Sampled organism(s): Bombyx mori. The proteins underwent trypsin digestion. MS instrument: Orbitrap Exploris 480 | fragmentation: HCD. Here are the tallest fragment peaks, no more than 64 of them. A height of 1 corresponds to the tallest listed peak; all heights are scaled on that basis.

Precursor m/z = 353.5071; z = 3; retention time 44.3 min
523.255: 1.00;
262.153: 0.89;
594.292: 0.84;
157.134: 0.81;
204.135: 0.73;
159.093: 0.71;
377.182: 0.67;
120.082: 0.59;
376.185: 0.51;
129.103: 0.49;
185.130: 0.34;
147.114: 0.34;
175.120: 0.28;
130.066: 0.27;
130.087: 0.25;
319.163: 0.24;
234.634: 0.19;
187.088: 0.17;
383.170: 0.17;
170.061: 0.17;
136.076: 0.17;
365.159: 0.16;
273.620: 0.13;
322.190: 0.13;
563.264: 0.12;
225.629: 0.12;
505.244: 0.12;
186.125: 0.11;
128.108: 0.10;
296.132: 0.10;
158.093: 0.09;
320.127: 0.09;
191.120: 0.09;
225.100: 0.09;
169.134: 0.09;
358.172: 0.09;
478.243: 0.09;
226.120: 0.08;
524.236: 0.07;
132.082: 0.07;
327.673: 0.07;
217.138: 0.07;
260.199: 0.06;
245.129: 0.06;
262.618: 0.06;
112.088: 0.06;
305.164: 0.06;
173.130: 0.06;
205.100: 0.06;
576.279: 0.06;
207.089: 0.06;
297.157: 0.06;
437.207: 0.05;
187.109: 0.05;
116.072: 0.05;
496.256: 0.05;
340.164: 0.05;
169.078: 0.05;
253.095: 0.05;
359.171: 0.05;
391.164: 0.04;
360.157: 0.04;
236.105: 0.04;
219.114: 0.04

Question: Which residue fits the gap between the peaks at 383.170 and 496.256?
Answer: The spacing comes out at 113.086. That corresponds to leucine or isoleucine (L/I), residue mass 113.084.

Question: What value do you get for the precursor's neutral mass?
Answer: Mass (neutral) 1057.499 Da, computed as (m/z − 1.00728) × 3.

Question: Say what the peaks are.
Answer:
- immonium R-NH3, 112.088
- y1-NH3, 158.093
- immonium W, 159.093
- y1, 175.120
- y2-NH3, 245.129
- y2, 262.153
- y4-NH3 2+, 273.620
- y3-H2O, 359.171
- y3-NH3, 360.157
- b4-H2O, 365.159
- y3, 377.182
- b4, 383.170
- b5-H2O, 478.243
- b5, 496.256
- y4, 563.264

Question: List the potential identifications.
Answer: GTHSLWDSR 99%
Probable second peptide in the scan: LAFGDGK (2+), giving y1 147.114, b2 185.130, y2 204.135, y3 319.163, y4 376.185, y5 523.255, y6 594.292